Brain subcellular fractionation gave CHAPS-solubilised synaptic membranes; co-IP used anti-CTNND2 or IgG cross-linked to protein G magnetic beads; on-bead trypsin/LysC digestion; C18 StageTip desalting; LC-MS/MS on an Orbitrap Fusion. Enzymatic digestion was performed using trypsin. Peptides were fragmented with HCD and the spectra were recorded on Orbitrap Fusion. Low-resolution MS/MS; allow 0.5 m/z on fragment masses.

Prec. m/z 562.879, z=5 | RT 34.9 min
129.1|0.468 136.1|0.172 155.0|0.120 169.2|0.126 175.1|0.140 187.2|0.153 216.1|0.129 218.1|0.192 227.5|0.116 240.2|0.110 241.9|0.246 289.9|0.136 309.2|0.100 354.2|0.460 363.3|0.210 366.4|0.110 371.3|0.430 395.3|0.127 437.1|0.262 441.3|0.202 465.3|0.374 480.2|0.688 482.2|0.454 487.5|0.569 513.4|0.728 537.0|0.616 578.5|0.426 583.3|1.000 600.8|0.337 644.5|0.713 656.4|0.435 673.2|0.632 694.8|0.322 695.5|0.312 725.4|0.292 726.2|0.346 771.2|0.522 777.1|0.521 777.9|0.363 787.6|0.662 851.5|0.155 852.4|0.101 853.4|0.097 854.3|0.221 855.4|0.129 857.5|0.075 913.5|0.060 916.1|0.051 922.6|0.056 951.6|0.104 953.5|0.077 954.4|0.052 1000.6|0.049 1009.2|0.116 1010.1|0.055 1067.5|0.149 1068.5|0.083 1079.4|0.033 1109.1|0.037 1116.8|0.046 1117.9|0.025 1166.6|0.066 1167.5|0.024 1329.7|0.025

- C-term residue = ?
  R (arginine).

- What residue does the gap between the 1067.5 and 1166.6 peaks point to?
  The gap amounts to 99.1; the matching residue is valine (V) at residue mass 99.1.

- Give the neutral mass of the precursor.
  2809.359 Da, which is the difference m/z − 1.00728 multiplied by 5.

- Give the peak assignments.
  175.1 y1 | 441.3 y3 | 578.5 y4 | 289.9 y4²⁺ | 725.4 y5 | 363.3 y5²⁺ | 854.3 y6 | 953.5 y7 | 1067.5 y8 | 1166.6 y9 | 1329.7 y10 | 787.6 y12²⁺ | 851.5 y13²⁺ | 916.1 y14²⁺ | 951.6 y15²⁺ | 1009.2 y16²⁺ | 673.2 y16³⁺ | 1116.8 y19²⁺ | 777.1 y20³⁺ | 354.2 b4 | 482.2 b5 | 241.9 b5²⁺ | 169.2 b2-NH3 | 465.3 b5-NH3 | 136.1 Imm-Y | 855.4 y6 13C | 954.4 y7 13C | 1068.5 y8 13C | 1167.5 y9 13C

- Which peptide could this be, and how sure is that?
  KGPAQPGSADAEKPFYVNVEFHHER - high, 99%

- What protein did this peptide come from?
  Breakpoint cluster region protein (Bcr, Q6PAJ1), residues 163 to 187.

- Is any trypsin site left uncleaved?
  1; cleavage was missed after K1.

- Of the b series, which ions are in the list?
  b4 and b5.

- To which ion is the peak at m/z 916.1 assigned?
  m/z: 916.1 | Ion: y14²⁺ | Description: the last 14 residues (EKPFYVNVEFHHER), charge 2+